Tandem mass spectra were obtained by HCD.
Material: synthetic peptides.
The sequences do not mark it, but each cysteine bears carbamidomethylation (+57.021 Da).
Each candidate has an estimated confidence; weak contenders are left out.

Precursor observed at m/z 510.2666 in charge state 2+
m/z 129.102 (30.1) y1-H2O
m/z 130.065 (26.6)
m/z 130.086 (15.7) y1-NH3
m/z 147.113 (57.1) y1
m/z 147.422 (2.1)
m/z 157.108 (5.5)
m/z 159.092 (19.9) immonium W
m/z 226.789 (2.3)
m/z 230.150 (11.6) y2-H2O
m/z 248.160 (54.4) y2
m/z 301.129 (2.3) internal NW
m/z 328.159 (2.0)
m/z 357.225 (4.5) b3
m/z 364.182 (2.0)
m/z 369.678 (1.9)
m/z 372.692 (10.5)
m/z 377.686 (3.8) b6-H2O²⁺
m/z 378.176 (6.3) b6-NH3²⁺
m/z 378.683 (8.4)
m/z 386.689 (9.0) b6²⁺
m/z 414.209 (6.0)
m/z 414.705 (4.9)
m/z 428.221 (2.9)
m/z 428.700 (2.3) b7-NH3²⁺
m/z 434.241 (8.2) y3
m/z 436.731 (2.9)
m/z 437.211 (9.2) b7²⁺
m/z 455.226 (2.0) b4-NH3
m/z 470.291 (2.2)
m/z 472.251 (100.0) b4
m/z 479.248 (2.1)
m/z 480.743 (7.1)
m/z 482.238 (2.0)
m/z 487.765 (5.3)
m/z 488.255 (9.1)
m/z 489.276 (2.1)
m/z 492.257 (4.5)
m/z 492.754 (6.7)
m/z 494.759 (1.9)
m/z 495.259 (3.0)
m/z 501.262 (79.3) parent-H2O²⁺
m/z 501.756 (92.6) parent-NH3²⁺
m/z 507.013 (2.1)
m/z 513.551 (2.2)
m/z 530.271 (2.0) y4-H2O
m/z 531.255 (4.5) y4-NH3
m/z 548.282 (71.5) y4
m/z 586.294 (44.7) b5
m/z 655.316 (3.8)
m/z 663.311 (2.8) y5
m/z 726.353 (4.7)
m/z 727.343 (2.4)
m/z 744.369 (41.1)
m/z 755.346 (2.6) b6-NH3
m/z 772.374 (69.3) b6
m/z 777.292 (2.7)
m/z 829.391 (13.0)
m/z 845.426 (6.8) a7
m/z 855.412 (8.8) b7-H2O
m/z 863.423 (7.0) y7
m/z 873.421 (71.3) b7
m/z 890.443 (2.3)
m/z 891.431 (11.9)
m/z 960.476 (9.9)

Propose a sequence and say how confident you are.
RSIDNWTK
Posterior probability: 99%

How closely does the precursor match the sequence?
Calculation gives m/z 510.2671, hence an error of -0.9 ppm.

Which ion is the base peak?
The peak at m/z 472.251 is the ion b4, which here means the first 4 residues (RSID), charge 1+.